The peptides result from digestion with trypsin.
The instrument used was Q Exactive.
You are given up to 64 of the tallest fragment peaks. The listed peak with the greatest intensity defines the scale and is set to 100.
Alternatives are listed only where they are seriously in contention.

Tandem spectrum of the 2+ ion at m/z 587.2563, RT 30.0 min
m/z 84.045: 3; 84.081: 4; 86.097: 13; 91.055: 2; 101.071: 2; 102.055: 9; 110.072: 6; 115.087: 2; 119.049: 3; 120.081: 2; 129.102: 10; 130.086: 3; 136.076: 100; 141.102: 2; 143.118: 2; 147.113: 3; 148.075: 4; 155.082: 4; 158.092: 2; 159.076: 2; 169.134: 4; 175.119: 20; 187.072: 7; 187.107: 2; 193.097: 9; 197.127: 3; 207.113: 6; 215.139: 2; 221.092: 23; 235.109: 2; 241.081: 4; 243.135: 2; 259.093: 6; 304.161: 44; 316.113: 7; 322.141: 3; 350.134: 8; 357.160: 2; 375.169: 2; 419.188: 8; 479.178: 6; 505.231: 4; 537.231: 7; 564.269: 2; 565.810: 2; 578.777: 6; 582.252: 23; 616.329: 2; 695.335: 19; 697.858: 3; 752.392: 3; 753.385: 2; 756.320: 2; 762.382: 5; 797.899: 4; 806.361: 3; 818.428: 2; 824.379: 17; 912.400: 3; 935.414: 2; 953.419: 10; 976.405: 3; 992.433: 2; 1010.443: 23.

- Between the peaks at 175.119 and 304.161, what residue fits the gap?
  Gap 129.042: glutamate (E), residue mass 129.043.

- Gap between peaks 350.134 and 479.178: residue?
  The residue matching the gap of 129.044 is glutamate (E), residue mass 129.043.

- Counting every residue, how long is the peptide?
  9 residues.

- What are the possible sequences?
  YGEEIYDER
Est. probability: 99%
Other candidates: -

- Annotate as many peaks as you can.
  175.12 y1; 304.16 y2; 419.19 y3; 582.25 y4; 695.34 y5; 824.38 y6; 953.42 y7; 1010.44 y8; 221.09 b2; 350.13 b3; 479.18 b4; 158.09 y1-NH3; 806.36 y6-H2O; 935.41 y7-H2O; 992.43 y8-H2O; 193.10 a2; 322.14 a3; 159.08 GE-CO internal; 187.07 GE internal; 215.14 EI-CO internal; 241.08 EE-H2O internal; 243.14 EI internal; 259.09 EE internal; 316.11 GEE internal; 84.05 imm(E-H2O); 86.10 imm(L/I); 102.06 imm(E); 136.08 imm(Y)

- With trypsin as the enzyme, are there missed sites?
  There are none.

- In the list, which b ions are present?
  b2, b3 and b4.

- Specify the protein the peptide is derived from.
  Phosphoserine phosphatase (serB, Q0RS21), residues 94 to 102.